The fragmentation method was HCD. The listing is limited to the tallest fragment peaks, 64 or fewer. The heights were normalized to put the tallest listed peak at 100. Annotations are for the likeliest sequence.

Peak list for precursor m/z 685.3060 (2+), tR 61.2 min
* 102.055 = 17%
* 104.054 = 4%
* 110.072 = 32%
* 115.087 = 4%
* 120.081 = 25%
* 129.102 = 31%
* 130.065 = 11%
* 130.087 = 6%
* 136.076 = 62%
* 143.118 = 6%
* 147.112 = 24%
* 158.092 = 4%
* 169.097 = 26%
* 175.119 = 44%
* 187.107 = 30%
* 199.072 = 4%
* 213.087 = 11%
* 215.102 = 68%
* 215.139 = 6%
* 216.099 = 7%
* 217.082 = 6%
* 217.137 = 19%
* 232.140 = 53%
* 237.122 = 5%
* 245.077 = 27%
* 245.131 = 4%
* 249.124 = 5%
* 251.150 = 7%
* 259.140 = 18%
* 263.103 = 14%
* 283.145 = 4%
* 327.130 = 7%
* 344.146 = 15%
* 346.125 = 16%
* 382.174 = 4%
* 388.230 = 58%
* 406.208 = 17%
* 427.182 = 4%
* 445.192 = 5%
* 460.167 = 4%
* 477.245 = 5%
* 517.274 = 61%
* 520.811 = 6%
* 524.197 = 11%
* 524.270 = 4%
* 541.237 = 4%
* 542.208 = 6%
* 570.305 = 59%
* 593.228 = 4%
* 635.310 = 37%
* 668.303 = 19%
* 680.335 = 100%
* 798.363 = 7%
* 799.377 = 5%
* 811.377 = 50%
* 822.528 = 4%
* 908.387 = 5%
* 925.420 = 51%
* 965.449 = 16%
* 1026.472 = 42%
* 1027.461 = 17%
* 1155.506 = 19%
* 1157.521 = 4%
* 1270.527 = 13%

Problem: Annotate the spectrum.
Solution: 102.055 [Imm-E]; 104.054 [Imm-M]; 136.076 [Imm-Y]; 158.092 [y1-NH3]; 175.119 [y1]; 187.107 [a2]; 215.102 [b2]; 216.099 [internal-TN]; 217.082 [internal-DE-CO]; 232.140 [y2]; 245.077 [internal-DE]; 344.146 [b3]; 346.125 [internal-DET]; 388.230 [y4]; 427.182 [b4-H2O]; 445.192 [b4]; 460.167 [internal-DETN]; 517.274 [y5]; 542.208 [b5-NH3]; 680.335 [y6]; 811.377 [y7]; 908.387 [y8-NH3]; 925.420 [y8]; 1026.472 [y9]; 1155.506 [y10]; 1270.527 [y11]

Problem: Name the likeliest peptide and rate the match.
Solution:
#1 VDETNMYEGVGR (prob. 99%)